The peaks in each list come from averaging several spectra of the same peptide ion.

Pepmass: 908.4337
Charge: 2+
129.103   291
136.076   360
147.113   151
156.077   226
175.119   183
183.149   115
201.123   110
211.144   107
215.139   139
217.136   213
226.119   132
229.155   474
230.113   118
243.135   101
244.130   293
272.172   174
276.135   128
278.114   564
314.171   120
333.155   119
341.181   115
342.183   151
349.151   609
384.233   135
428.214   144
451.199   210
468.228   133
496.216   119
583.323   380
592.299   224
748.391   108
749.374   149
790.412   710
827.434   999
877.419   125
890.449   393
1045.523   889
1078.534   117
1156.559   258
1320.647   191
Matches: {"YNAFFQPAEGVHWLH": "firm"}
Modified residues: none
Molecular formula: C88H114N22O21
Explained intensity: 37%
Bond coverage: 7 of 14
Taxon: Escherichia coli
Residues the ladder does not order: Y1-N2, F5-Q6, P7-E9, G10-V11, H12-L14
Peak annotations: 136.076 -> imm Y; 156.077 -> y1; 278.114 -> b2; 333.155 -> NAF internal; 349.151 -> b3; 468.228 -> a4; 496.216 -> b4; 592.299 -> y4; 748.391 -> y6; 1045.523 -> y9; 1156.559 -> y10-NH3; 1320.647 -> y11

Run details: In terms of species, the sample is from Escherichia coli. Tandem mass spectra were obtained by HCD.